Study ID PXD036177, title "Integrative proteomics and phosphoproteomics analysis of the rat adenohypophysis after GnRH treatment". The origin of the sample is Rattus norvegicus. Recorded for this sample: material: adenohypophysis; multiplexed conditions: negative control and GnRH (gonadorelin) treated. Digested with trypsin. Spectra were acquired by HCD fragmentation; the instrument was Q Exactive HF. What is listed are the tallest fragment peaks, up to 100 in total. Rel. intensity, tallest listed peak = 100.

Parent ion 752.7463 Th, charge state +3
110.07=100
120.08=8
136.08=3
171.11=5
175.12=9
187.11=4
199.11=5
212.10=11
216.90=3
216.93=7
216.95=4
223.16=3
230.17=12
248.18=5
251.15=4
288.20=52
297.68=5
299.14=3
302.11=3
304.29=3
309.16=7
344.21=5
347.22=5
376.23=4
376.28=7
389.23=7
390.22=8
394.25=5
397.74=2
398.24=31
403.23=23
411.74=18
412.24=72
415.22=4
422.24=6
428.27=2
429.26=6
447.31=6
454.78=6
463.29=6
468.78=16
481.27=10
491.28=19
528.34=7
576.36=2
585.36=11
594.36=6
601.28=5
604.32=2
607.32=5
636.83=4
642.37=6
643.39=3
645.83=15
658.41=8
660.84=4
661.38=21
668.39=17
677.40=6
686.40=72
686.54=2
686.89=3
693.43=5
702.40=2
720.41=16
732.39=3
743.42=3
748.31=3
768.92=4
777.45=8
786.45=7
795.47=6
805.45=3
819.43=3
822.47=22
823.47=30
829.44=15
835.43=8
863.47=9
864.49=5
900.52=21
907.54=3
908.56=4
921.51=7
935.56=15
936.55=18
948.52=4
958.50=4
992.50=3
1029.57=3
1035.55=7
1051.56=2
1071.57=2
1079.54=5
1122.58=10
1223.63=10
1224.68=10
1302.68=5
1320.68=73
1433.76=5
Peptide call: [+229.1629]-AGAVGTHLPTSSLDIFGDLR, probability 0.99
Modifications: a TMT 6/10/11-plex tag on the N-terminus | Calculated mass: 2255.2113 Da | Bonds covered: 16 of 19 | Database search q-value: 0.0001 | Measured neutral mass: 2255.217 Da
Explained peaks: 110.07 Imm-H; 1320.68 y12; 412.24 b7++; 686.40 b6; 288.20 y2; 823.47 b7; 403.23 y3; 936.55 b8; 668.39 b6-H2O; 468.78 b8++; 720.41 y6; 230.17 whole tag; 585.36 b5; 1122.58 y10; 1223.63 y11; 175.12 y1; 835.43 y7; 658.41 a6; 120.08 Imm-F; 528.34 b4; 1035.55 y9; 795.47 a7; 429.26 b3; 1302.68 y12-H2O; 607.32 y5; 1433.76 y13; 199.11 int(PT); 601.28 int(PTSSLD); 171.11 int(AV); 768.92 b14++; 908.56 a8; 660.84 y12++; 948.52 y8; 251.15 int(HL); 805.45 b7-H2O; 223.16 int(HL-CO); 702.40 y6-H2O
Further peaks fit a co-eluting peptide: [+229.1629]-NHLVEIPPNLPSSLVELR/3 at m/z 752.77, with 481.27 b2; 594.36 b3; 693.43 b4; 822.47 b5; 900.52 y8; 935.56 b6